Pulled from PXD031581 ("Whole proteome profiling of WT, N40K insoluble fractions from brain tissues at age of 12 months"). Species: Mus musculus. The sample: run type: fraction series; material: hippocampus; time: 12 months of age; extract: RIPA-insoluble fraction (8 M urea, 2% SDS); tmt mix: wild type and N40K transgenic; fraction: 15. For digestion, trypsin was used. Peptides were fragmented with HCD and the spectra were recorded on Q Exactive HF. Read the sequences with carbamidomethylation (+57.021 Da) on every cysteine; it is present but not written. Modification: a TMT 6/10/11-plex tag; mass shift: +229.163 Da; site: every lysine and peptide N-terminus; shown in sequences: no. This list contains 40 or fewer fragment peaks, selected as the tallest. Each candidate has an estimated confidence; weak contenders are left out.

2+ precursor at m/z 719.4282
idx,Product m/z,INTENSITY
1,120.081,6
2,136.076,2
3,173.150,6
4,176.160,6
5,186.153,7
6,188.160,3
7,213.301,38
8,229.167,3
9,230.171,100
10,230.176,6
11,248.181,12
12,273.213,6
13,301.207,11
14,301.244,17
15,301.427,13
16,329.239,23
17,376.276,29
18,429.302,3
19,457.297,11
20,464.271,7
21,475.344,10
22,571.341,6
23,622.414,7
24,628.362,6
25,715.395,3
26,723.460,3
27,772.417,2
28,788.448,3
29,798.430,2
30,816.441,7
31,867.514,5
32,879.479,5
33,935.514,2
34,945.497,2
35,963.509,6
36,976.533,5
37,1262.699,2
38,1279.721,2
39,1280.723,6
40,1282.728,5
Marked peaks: imm(F) = 120.08, tag ion = 230.17, a1+ = 301.24, b1+ = 329.24, y1+ = 376.28, a2+ = 429.30, b2+ = 457.30, y2+ = 475.34, b3+ = 571.34, y3+ = 622.41, b4+ = 628.36, b5+ = 715.40, y4+ = 723.46, a6+ = 788.45, b6-H2O+ = 798.43, b6+ = 816.44, y6+ = 867.51, a7+ = 935.51, b7-H2O+ = 945.50, b7+ = 963.51
Candidates, best first:
- VQNGSTFVK	0.99
Elemental formula: C59[13C]8H110N14[15N]2O18 | Calculated monoisotopic mass: 1436.8393 Da | Precursor error: +1.8 ppm | Explained intensity: 63% | Bond coverage: 8 of 8 | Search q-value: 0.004 | Precursor neutral mass: 1436.842 Da | Order taken from the database: none